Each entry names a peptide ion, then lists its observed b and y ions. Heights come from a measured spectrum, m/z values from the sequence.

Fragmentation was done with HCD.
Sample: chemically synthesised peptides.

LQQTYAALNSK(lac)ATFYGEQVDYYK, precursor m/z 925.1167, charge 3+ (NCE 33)
(1483.674) 319 (y12)
(1412.637) 320 (y11)
(1330.629) 117 (y22++)
(1311.589) 396 (y10)
(1164.521) 1000 (y9)
(1090.553) 122 (b10)
(1001.457) 998 (y8)
(979.978) 79 (b17++)
(944.436) 221 (y7)
(889.478) 203 (b8)
(815.393) 123 (y6)
(776.394) 170 (b7)
(705.357) 108 (b6)
(687.335) 348 (y5)
(634.320) 98 (b5)
(588.266) 645 (y4)
(473.239) 409 (y3)
(370.208) 240 (b3)
(310.176) 349 (y2)
(242.150) 593 (b2)
(147.113) 374 (y1)

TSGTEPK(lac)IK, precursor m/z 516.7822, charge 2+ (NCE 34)
(931.509) 204 (y8)
(844.477) 748 (y7)
(787.456) 149 (y6)
(686.408) 145 (y5)
(557.366) 1000 (y4)
(476.199) 20 (b5)
(460.313) 66 (y3)
(347.156) 28 (b4)
(279.186) 12 (y4++)
(260.197) 60 (y2)
(246.108) 38 (b3)
(189.087) 325 (b2)
(147.113) 290 (y1)

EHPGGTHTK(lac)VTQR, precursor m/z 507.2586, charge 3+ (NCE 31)
(1156.607) 57 (y10)
(941.516) 37 (y7)
(804.457) 85 (y6)
(703.410) 34 (y5)
(627.333) 1000 (y11++)
(578.807) 196 (y10++)
(550.296) 46 (y9++)
(503.294) 151 (y4)
(478.204) 14 (b5)
(421.183) 9 (b4)
(409.183) 109 (b8++)
(404.225) 84 (y3)
(303.178) 31 (y2)
(267.109) 400 (b2)
(175.119) 446 (y1)

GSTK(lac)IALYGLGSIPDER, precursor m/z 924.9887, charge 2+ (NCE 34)
(1290.669) 757 (y12)
(1220.652) 369 (b12)
(1219.632) 216 (y11)
(1106.548) 444 (y10)
(943.484) 523 (y9)
(886.463) 220 (y8)
(773.379) 335 (y7)
(716.357) 122 (y6)
(516.241) 581 (y4)
(446.225) 118 (b4)
(304.162) 767 (y2)
(175.119) 1000 (y1)

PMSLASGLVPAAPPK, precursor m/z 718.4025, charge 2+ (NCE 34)
(1007.588) 142 (y11)
(936.551) 169 (y10)
(856.460) 61 (b9)
(849.519) 42 (y9)
(792.498) 35 (y8)
(679.414) 72 (y7)
(644.307) 28 (b7)
(580.345) 430 (y6)
(500.254) 39 (b5)
(429.217) 65 (b4)
(412.255) 88 (y4)
(341.218) 1000 (y3)
(316.133) 351 (b3)
(244.166) 220 (y2)
(229.101) 181 (b2)
(147.113) 159 (y1)

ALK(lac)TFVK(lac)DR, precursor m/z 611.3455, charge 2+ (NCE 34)
(1150.647) 4 (y8)
(1037.563) 398 (y7)
(837.446) 1000 (y6)
(736.399) 468 (y5)
(589.330) 213 (y4)
(519.285) 54 (y7++)
(490.262) 164 (y3)
(486.292) 22 (b4)
(385.245) 176 (b3)
(368.703) 6 (y5++)
(290.146) 50 (y2)
(185.128) 84 (b2)
(175.119) 177 (y1)

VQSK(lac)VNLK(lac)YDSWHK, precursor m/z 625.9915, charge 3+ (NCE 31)
(1361.685) 173 (y10)
(1262.616) 360 (y9)
(1148.573) 207 (y8)
(1041.594) 8 (b8)
(1035.489) 449 (y7)
(888.949) 16 (y13++)
(841.478) 150 (b7)
(835.373) 1000 (y6)
(824.920) 271 (y12++)
(781.404) 99 (y11++)
(728.394) 75 (b6)
(681.346) 101 (y10++)
(672.310) 420 (y5)
(660.346) 6 (b10++)
(631.812) 224 (y9++)
(614.351) 243 (b5)
(574.790) 79 (y8++)
(557.283) 410 (y4)
(518.248) 152 (y7++)
(515.282) 151 (b4)
(470.251) 182 (y3)
(421.243) 21 (b7++)
(418.190) 165 (y6++)
(364.701) 15 (b6++)
(315.166) 82 (b3)
(307.679) 20 (b5++)
(284.172) 490 (y2)
(279.145) 39 (y4++)
(258.145) 77 (b4++)
(228.134) 792 (b2)
(147.113) 318 (y1)

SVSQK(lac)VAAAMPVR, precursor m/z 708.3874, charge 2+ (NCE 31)
(1229.667) 131 (y11)
(1142.635) 45 (y10)
(1014.576) 271 (y9)
(843.457) 46 (b8)
(814.460) 863 (y8)
(772.420) 26 (b7)
(715.392) 1000 (y7)
(701.383) 313 (b6)
(664.871) 57 (y12++)
(644.355) 540 (y6)
(621.332) 144 (b12++)
(615.337) 11 (y11++)
(602.314) 333 (b5)
(573.318) 293 (y5)
(571.821) 55 (y10++)
(502.281) 374 (y4)
(402.198) 89 (b4)
(371.240) 478 (y3)
(274.187) 74 (y2)
(274.140) 176 (b3)
(187.108) 618 (b2)
(175.119) 591 (y1)

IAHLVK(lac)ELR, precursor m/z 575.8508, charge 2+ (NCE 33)
(1037.610) 88 (y8)
(966.573) 249 (y7)
(863.499) 21 (b7)
(829.514) 992 (y6)
(734.456) 20 (b6)
(716.430) 924 (y5)
(617.362) 312 (y4)
(534.340) 54 (b5)
(519.309) 309 (y8++)
(483.790) 1000 (y7++)
(435.271) 114 (b4)
(417.246) 48 (y3)
(322.187) 583 (b3)
(288.203) 273 (y2)
(185.128) 61 (b2)
(175.119) 211 (y1)

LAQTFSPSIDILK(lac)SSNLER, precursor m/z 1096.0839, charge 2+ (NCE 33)
(1878.981) 75 (y16)
(1777.933) 127 (y15)
(1630.865) 466 (y14)
(1543.833) 1000 (y13)
(1446.780) 86 (y12)
(1359.748) 70 (y11)
(1246.664) 337 (y10)
(1131.637) 257 (y9)
(1018.553) 194 (y8)
(905.469) 272 (y7)
(745.388) 53 (b7)
(705.353) 337 (y6)
(618.321) 88 (y5)
(561.303) 58 (b5)
(414.235) 110 (b4)
(313.187) 201 (b3)
(185.128) 93 (b2)
(175.119) 311 (y1)

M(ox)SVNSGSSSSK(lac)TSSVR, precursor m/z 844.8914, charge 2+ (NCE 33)
(1541.740) 46 (y15)
(1454.708) 146 (y14)
(1355.640) 1000 (y13)
(1241.597) 589 (y12)
(1154.565) 672 (y11)
(1097.543) 361 (y10)
(1010.511) 382 (y9)
(923.479) 353 (y8)
(836.447) 249 (y7)
(749.415) 134 (y6)
(549.299) 271 (y5)
(535.218) 52 (b5)
(448.251) 138 (y4)
(448.186) 95 (b4)
(361.219) 74 (y3)
(334.143) 481 (b3)
(274.187) 63 (y2)
(235.075) 644 (b2)
(175.119) 181 (y1)

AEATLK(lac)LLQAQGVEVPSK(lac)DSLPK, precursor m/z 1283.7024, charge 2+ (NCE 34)
(1767.949) 73 (y16)
(1654.865) 44 (y15)
(1526.806) 169 (y14)
(1455.769) 50 (y13)
(1327.710) 247 (y12)
(1270.689) 56 (y11)
(1171.620) 195 (y10)
(1111.636) 54 (b10)
(1042.578) 170 (y9)
(1040.599) 44 (b9)
(943.509) 1000 (y8)
(912.540) 93 (b8)
(799.456) 185 (b7)
(759.425) 48 (y6)
(686.372) 141 (b6)
(559.309) 85 (y5)
(486.256) 88 (b5)
(444.282) 153 (y4)
(373.172) 87 (b4)
(272.124) 107 (b3)
(244.166) 293 (y2)
(201.087) 117 (b2)
(147.113) 61 (y1)